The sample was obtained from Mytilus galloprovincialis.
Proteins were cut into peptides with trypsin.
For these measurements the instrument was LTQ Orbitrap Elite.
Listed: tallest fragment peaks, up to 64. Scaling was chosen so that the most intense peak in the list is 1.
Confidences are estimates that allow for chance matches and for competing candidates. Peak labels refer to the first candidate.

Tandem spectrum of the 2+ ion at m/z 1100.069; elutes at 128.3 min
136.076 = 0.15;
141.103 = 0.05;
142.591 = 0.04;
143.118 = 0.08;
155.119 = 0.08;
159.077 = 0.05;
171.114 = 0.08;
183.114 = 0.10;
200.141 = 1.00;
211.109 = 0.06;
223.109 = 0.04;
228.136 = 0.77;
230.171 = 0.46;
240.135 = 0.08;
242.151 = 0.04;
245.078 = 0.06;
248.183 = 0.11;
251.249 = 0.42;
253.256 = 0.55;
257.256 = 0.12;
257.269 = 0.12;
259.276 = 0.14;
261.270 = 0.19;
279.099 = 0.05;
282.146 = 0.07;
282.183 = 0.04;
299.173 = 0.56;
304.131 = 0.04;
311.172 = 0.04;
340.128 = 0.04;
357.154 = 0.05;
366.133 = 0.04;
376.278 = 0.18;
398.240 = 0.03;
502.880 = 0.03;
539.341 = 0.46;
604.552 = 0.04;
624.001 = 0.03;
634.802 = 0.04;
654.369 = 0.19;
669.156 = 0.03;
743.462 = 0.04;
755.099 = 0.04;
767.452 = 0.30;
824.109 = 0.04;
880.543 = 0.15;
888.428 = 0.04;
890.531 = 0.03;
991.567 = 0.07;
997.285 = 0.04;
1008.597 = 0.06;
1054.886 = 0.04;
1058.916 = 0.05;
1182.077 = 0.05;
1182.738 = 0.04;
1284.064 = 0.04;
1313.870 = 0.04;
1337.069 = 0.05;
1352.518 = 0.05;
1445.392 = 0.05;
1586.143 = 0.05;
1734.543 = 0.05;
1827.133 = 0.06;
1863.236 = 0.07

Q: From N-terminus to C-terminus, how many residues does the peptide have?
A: Residue count: 17.

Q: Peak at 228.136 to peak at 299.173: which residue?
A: It works out to 71.037, which fits alanine (A) (residue mass 71.037).

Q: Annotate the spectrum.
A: y1 +K[+229.1629] = 376.28; y2 +Y = 539.34; y3 +D = 654.37; y4 +L = 767.45; y5 +I = 880.54; y6 +Q = 1008.60; b2 +NI = 228.14; b3 +A = 299.17; b4 +V = 398.24; y6-NH3 = 991.57; b2-NH3 = 211.11; b3-NH3 = 282.15; a2 = 200.14; internal AV-CO = 143.12; internal AS = 159.08; internal AV = 171.11; internal QI = 242.15; internal DE = 245.08; internal YD = 279.10; internal NNQ = 357.15; internal SYD = 366.13; imm(Y) = 136.08; tag ion = 230.17

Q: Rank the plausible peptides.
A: NIAVASYDENNQILDYK[+229.1629]
Est. probability: 0.99